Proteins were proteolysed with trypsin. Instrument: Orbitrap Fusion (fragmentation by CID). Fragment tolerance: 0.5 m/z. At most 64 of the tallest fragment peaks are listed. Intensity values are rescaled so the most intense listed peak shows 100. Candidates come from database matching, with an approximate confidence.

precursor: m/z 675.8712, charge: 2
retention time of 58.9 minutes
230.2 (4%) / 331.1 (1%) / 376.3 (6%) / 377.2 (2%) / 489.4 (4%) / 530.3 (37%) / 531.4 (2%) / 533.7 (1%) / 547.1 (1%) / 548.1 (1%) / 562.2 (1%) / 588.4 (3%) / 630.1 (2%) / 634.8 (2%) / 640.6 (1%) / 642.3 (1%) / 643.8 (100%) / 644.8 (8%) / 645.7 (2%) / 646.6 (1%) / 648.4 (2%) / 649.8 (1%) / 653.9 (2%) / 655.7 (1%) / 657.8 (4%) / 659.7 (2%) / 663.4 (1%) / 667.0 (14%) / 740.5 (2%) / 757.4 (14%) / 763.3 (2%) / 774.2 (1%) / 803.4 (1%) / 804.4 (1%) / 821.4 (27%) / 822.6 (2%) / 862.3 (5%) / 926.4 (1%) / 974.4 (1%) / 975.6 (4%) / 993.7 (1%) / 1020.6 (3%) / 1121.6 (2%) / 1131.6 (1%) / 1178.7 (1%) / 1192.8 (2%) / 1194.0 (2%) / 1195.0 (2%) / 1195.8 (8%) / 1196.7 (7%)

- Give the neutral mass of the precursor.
  1349.728 Da, the result of (m/z minus 1.00728) times 2.

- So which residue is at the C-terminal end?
  Residue: lysine (K).

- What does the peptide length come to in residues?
  Residues: 8.

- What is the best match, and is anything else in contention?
  (tmt)-M(ox)ISEDPGK(tmt), 99%

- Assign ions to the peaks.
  [(376.3, "y1"), (530.3, "y3"), (531.4, "y3 13C"), (667.0, "p-H2O 2+"), (757.4, "y5-NH3"), (821.4, "b5"), (975.6, "b7")]

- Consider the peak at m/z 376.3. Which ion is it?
  m/z 376.3 is labelled y1, which refers to the last residue (K), charge 1+.

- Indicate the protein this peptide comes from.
  26S proteasome regulatory subunit S10B B (PAPYR_4116, A0ABQ8UMN2), residues 122 to 129.

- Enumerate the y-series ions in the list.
  y1 and y3.

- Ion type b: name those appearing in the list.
  b5 and b7.